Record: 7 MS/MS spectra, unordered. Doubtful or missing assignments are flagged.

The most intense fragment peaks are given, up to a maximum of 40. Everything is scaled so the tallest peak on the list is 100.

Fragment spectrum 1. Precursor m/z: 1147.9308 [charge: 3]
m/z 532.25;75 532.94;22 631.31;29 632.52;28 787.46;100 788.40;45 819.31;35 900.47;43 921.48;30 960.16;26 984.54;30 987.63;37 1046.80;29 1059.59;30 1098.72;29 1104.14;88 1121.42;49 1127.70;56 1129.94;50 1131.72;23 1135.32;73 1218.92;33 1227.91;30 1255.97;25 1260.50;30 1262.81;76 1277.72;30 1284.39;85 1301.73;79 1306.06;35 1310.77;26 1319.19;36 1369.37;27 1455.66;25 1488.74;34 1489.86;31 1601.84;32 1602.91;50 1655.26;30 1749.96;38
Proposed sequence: (tmt)-ASPGNLSQFEDILFGNNDM(ox)SASIGVVGVK(tmt) picked at isotope +1 (0.85)
Explained peaks:
* 532.25 = y3
* 631.31 = y4
* 787.46 = y6
* 788.40 = y6 isotope
* 900.47 = y7
* 984.54 = b8
* 987.63 = y8
* 1131.72 = b9
* 1227.91 = b21^2+
* 1260.50 = b10
* 1455.66 = b26^2+
* 1488.74 = b12
* 1489.86 = b12 isotope
* 1601.84 = b13

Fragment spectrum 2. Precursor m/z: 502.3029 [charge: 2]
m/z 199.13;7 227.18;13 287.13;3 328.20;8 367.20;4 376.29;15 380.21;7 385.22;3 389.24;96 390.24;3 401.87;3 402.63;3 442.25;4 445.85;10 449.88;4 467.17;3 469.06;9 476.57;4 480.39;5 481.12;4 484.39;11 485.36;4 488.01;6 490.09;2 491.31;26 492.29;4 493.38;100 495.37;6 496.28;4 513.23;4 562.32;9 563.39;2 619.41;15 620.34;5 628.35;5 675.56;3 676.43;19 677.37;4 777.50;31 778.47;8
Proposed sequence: ILTGGADK(tmt) (0.99)
Explained peaks:
* 199.13 = a2
* 227.18 = b2
* 328.20 = b3
* 367.20 = b4-H2O
* 376.29 = y1
* 385.22 = b4
* 389.24 = y6^2+
* 442.25 = b5
* 445.85 = y7^2+
* 491.31 = y2
* 492.29 = y2 isotope
* 493.38 = parent-H2O^2+
* 495.37 = b6-H2O
* 513.23 = b6
* 562.32 = y3
* 563.39 = y3 isotope
* 619.41 = y4
* 620.34 = y4 isotope
* 628.35 = b7
* 676.43 = y5
* 677.37 = y5 isotope
* 777.50 = y6
* 778.47 = y6 isotope

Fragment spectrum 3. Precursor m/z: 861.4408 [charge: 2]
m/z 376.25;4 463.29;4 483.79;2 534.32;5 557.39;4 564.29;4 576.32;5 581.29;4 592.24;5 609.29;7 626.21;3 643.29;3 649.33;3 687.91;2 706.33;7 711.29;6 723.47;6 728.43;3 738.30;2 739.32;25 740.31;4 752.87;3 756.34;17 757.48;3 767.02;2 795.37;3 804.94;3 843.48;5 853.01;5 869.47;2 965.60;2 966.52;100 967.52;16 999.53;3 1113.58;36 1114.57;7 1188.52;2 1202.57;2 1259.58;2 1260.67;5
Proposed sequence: IYANFFPYGDASK(tmt) (0.99)
Explained peaks:
* 376.25 = y1
* 463.29 = y2
* 483.79 = y7^2+
* 534.32 = y3
* 557.39 = y8^2+
* 581.29 = a5
* 592.24 = b5-NH3
* 609.29 = b5
* 649.33 = y4
* 687.91 = y10^2+
* 706.33 = y5
* 723.47 = y11^2+
* 728.43 = a6
* 738.30 = b6-H2O
* 739.32 = b6-NH3
* 740.31 = b6-NH3 isotope
* 756.34 = b6
* 757.48 = b6 isotope
* 804.94 = y12^2+
* 869.47 = y6
* 966.52 = y7
* 967.52 = y7 isotope
* 999.53 = b8-NH3
* 1113.58 = y8
* 1114.57 = y8 isotope
* 1188.52 = b10
* 1259.58 = b11
* 1260.67 = y9

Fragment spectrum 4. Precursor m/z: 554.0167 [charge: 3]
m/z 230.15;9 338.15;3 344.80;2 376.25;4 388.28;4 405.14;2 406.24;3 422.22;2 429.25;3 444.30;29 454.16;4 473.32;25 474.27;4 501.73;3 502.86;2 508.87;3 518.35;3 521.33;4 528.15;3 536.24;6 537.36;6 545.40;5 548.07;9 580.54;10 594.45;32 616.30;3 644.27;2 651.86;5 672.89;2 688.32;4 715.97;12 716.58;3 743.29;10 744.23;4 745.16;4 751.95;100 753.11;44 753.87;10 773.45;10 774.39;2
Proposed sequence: K(tmt)AASGEGK(tmt)PK(tmt) (0.70) / (tmt)-KAASGEGK(tmt)PK(tmt) (0.30)
The doubt is over which residue is modified.
Explained peaks (first sequence):
* 376.25 = y1
* 429.25 = b2
* 444.30 = y4^2+
* 473.32 = y2
* 474.27 = y2 isotope
* 508.87 = y5^2+
* 537.36 = y6^2+
* 548.07 = parent-H2O^3+
* 594.45 = b8^2+
* 644.27 = b5
* 651.86 = y9^2+
* 773.45 = b6
* 774.39 = b6 isotope

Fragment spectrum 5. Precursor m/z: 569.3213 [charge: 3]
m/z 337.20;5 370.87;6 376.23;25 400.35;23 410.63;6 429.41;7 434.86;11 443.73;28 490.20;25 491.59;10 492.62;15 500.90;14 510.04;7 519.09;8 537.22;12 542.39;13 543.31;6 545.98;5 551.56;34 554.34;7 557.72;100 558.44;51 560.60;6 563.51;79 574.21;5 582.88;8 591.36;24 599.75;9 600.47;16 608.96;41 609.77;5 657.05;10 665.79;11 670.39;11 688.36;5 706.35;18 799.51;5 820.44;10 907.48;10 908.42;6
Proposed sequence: K(tmt)AIQESNDTNK(tmt) (0.70) / (tmt)-KAIQESNDTNK(tmt) (0.25)
The doubt is over which residue is modified.
Explained peaks (first sequence):
* 376.23 = y1
* 400.35 = b5^2+
* 410.63 = y5^2+
* 429.41 = b2
* 434.86 = b6-H2O^2+
* 443.73 = b6^2+
* 490.20 = y2
* 500.90 = b7^2+
* 542.39 = b3
* 543.31 = b3 isotope
* 558.44 = b8^2+
* 563.51 = parent-H2O^3+
* 582.88 = y8^2+
* 591.36 = y3
* 599.75 = b9-H2O^2+
* 608.96 = b9^2+
* 657.05 = b10-H2O^2+
* 665.79 = b10^2+ or y10-H2O^2+
* 670.39 = b4
* 688.36 = y4-H2O
* 706.35 = y4
* 799.51 = b5
* 820.44 = y5
* 907.48 = y6
* 908.42 = y6 isotope

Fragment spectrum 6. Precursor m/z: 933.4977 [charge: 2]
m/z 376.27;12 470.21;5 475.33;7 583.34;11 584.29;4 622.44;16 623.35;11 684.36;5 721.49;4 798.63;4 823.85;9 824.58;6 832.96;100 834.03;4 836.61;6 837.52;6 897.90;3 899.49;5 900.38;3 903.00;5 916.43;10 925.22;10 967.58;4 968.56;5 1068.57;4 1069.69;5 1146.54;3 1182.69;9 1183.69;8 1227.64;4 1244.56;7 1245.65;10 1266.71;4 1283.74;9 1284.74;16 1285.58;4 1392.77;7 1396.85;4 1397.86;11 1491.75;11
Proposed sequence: SDPGLLTNTMDVFVK(tmt) (0.99)
Explained peaks:
* 376.27 = y1
* 470.21 = b5
* 475.33 = y2
* 583.34 = b6
* 584.29 = b6 isotope
* 622.44 = y3
* 684.36 = b7
* 721.49 = y4
* 832.96 = y13^2+
* 836.61 = y5
* 899.49 = b9
* 900.38 = b9 isotope
* 967.58 = y6
* 1068.57 = y7
* 1182.69 = y8
* 1183.69 = y8 isotope
* 1227.64 = b12-NH3
* 1244.56 = b12
* 1266.71 = y9-NH3
* 1283.74 = y9
* 1396.85 = y10

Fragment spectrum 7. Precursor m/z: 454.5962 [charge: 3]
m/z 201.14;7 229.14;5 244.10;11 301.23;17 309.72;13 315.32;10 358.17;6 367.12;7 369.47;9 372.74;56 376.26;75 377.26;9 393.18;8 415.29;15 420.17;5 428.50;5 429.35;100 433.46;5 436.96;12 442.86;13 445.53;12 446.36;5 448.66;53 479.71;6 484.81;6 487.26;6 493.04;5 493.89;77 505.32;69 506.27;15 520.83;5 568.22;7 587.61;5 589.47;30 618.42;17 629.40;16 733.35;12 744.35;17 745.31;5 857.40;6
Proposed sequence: (tmt)-QGVDDIEK(tmt) (0.75)
Explained peaks:
* 309.72 = y3^2+
* 315.32 = b4^2+
* 367.12 = y4^2+
* 372.74 = b5^2+
* 376.26 = y1
* 377.26 = y1 isotope
* 415.29 = b2
* 429.35 = b6^2+
* 448.66 = parent-H2O^3+
* 484.81 = b7-H2O^2+
* 487.26 = y2-H2O
* 493.89 = b7^2+
* 505.32 = y2
* 506.27 = y2 isotope
* 618.42 = y3
* 629.40 = b4
* 733.35 = y4
* 744.35 = b5
* 745.31 = b5 isotope
* 857.40 = b6

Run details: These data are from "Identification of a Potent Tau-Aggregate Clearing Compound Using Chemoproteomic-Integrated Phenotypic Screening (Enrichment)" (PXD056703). Organism of origin: Homo sapiens. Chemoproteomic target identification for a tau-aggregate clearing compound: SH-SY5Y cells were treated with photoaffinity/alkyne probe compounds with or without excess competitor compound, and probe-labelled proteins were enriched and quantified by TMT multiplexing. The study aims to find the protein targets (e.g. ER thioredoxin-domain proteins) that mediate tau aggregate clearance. Sample details: strain: SH-SY5Y; material: cell lysate; extract: streptavidin enrichment of probe-labelled proteins. Cleaved with trypsin. The fragmentation method was CID, and the measurements were made on Orbitrap Fusion Lumos. MS2 resolution: low (0.5 m/z tolerance).